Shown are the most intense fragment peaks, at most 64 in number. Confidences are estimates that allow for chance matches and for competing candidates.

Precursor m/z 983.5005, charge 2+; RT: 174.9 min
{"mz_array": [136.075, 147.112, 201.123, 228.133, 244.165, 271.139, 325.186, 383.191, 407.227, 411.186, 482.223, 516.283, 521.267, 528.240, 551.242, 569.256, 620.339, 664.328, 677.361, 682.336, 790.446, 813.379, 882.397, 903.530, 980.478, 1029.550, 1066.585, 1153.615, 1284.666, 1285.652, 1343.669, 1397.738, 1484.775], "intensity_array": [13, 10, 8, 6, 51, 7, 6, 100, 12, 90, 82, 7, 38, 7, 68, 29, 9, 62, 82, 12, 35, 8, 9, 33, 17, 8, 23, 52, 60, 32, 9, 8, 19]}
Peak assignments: 383.191 [a4]; 411.186 [b4]; 677.361 [y6]; 482.223 [b5]; 551.242 [b6-H2O]; 664.328 [b7-H2O]; 1284.666 [y11]; 1153.615 [y10]; 244.165 [y2]; 521.267 [y4]; 790.446 [y7]; 903.530 [y8]; 569.256 [b6]; 1066.585 [y9]; 1484.775 [y13]; 136.075 [imm. Y]; 682.336 [b7]; 407.227 [y3]; 147.112 [y1]; 620.339 [y5]; 882.397 [b9-H2O]; 1397.738 [y12]; 813.379 [b8]; 201.123 [internal SL]; 271.139 [internal GVN]
Leading candidate: [-17.0265]-QADIASLMSYLIGVNYPK
Probability: 0.99
Modifications: cyclisation to pyroglutamate on the N-terminus; Elemental formula: C90H140N20O27S; Theoretical neutral mass: 1964.9918 Da; Share of listed intensity explained: 91%; Bonds covered: 14 of 17; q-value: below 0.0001; Protein match: GPI ethanolamine phosphate transferase 1 (MCD4, P36051); Position in protein: 329-346

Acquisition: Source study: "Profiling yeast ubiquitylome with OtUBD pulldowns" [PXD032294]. Organism(s): Saccharomyces cerevisiae. Sample conditions: material: whole cell lysate, affinity pulldown eluate; medium: YPD; time: mid-exponential phase. Proteins were subjected to digestion with trypsin. Data acquired on Q Exactive.